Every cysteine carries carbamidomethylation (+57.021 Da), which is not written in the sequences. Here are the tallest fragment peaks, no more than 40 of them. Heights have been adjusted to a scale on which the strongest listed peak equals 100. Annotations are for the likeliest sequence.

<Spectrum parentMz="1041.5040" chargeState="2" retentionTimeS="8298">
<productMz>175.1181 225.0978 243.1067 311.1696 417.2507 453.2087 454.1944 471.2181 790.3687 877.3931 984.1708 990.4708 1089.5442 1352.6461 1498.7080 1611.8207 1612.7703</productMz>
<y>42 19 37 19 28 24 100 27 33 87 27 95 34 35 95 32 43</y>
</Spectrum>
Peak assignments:
y1	175.1181
y3	417.2507
y6	790.3687
y7	877.3931
y8	990.4708
y9	1089.5442
y12	1498.7080
y13	1611.8207
b2	243.1067
b4	471.2181
b2-H2O	225.0978
b4-H2O	453.2087
b4-NH3	454.1944
Sequences that fit:
* QNLDIFDFVLSEEDLER: secure, 99%
Calculated monoisotopic mass: 2080.9953 Da | Error: -0.9 ppm | Cleavages seen: 9 of 16 | Residues the ladder does not order: Q1-N2, L3-D4, F6-F8, E12-D14, L15-E16

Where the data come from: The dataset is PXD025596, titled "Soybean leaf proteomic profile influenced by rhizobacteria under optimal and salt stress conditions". Organism of origin: Glycine max. Recorded for this sample: material: leaf; setting: growth chamber, vermiculite; time: 28 days after planting. Peptides were generated by digestion with trypsin. Spectra were acquired on Q Exactive HF.